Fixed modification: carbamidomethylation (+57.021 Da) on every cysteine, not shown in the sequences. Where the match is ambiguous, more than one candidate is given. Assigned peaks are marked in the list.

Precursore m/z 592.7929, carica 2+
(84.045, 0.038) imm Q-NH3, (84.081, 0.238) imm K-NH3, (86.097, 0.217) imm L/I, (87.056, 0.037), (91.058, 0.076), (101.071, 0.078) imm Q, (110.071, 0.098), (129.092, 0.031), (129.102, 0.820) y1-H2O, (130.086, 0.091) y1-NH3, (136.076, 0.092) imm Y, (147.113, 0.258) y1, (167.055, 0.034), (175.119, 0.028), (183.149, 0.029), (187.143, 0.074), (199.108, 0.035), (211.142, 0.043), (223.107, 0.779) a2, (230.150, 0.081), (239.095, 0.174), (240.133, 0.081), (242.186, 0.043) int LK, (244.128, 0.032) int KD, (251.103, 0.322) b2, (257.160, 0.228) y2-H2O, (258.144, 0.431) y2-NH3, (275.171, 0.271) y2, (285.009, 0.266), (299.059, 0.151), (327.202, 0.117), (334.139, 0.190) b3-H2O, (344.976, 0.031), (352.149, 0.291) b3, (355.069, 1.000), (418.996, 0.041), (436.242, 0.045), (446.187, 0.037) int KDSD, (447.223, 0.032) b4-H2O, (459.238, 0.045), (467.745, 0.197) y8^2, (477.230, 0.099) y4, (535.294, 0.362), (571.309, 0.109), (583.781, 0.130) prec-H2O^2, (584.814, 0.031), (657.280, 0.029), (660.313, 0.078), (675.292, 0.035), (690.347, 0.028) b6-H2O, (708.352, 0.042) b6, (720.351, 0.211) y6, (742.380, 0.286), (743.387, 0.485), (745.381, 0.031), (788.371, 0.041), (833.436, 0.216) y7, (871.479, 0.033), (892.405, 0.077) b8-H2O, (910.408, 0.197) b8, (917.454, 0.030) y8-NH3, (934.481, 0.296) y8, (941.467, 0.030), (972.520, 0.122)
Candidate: SYTLKDSDQK (secure, 99%)
Mods: none
Calculated monoisotopic mass: 1183.5721 Da
Precursor mass error: -0.7 ppm
Share of listed intensity explained: 59%
Backbone bonds with an ion: 6 of 9
From protein: Bee-milk protein (100116091, A0A7M6UFA6)
Protein positions: 161-170
Taxon: Nasonia vitripennis
Precursor neutral mass: 1183.571 Da
Order not fixed by the main ion series: S1-Y2, K5-D6, S7-D8

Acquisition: Sample source (organism): Nasonia vitripennis. enzyme=trypsin. The measurements were made on Q Exactive HF.